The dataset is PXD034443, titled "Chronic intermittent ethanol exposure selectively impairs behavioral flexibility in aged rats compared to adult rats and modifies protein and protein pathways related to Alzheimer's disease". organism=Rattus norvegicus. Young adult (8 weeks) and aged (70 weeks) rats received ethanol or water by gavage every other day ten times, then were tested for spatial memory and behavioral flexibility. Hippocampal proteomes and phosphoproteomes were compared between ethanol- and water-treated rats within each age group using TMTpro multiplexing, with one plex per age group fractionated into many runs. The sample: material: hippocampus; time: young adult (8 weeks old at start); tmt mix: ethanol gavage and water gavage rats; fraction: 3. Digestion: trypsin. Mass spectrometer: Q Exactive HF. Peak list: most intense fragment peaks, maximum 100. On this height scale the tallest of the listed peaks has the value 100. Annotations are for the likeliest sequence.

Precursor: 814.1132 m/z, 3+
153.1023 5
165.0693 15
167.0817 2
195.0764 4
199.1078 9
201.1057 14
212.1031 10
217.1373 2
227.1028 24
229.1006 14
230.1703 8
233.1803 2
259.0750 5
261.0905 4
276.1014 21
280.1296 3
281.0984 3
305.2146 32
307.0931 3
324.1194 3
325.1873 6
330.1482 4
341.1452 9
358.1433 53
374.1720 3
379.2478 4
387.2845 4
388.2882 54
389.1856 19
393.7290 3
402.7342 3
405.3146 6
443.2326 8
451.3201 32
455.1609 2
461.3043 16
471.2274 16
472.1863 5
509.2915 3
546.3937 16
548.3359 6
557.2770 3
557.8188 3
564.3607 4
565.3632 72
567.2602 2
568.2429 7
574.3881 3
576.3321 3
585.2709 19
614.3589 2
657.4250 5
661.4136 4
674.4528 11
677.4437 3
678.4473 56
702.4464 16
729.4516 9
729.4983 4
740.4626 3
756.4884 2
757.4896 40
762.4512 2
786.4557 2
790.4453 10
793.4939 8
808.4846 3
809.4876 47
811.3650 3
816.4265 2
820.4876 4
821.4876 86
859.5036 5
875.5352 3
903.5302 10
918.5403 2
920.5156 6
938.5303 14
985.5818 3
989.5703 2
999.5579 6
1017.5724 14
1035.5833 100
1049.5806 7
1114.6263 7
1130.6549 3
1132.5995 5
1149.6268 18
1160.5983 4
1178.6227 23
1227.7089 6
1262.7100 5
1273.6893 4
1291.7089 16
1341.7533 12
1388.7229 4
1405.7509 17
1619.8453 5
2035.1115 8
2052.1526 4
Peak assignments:
y1 +K(tmtpro): 451.32
y2 +N: 565.36
y3 +L: 678.45
y4 +M: 809.49
y5 +E: 938.53
y6 +P: 1035.58
y7 +N: 1149.63
y8 +I: 1262.71
y11 +PME: 1619.85
y12 +K(tmtpro): 2052.15
b2 +M(ox)Q: 276.10
b3 +L: 389.19
b4 +K(tmtpro): 821.49
b5 +P: 918.54
b6 +M: 1049.58
b7 +E: 1178.62
b8 +I: 1291.71
b9 +N: 1405.75
b11^2+ +PE: 816.43
y2-17: 548.34
y5-18: 920.52
y6-18: 1017.57
y6-18^2+: 509.29
y7-17: 1132.60
y12-17: 2035.11
b2-64: 212.10
b2-17: 259.08
b3-64: 325.19
b4-64: 757.49
b4-17^2+: 402.73
b6-64: 985.58
b7-64: 1114.63
b8-64: 1227.71
b8-18: 1273.69
b9-64: 1341.75
b9-17: 1388.72
a4: 793.49
int. PE-28: 199.11
int. PM-28: 201.11
int. PE: 227.10
int. PM: 229.10
int. ME: 261.09
int. NPE: 341.15
int. PME: 358.14
int. MEI: 374.17
int. PMEI: 471.23
int. NPEM: 472.19
int. LK(tmtpro): 546.39
int. PMEIN: 585.27
int. QLK(tmtpro): 674.45
int. K(tmtpro)PME: 790.45
whole tag: 305.21
Candidate sequences:
#1 M(ox)QLK(tmtpro)PMEINPEMLNK(tmtpro) (confidence 0.99)
Molecular formula: C94[13C]14H184N22[15N]4O30S3
Calculated mass: 2439.3185 Da
Bond coverage: 13 of 14
Source protein: Ubiquitin carboxyl-terminal hydrolase isozyme L1 (Uchl1, Q00981)
Taxon: Rattus norvegicus
Measured neutral mass: 2439.318 Da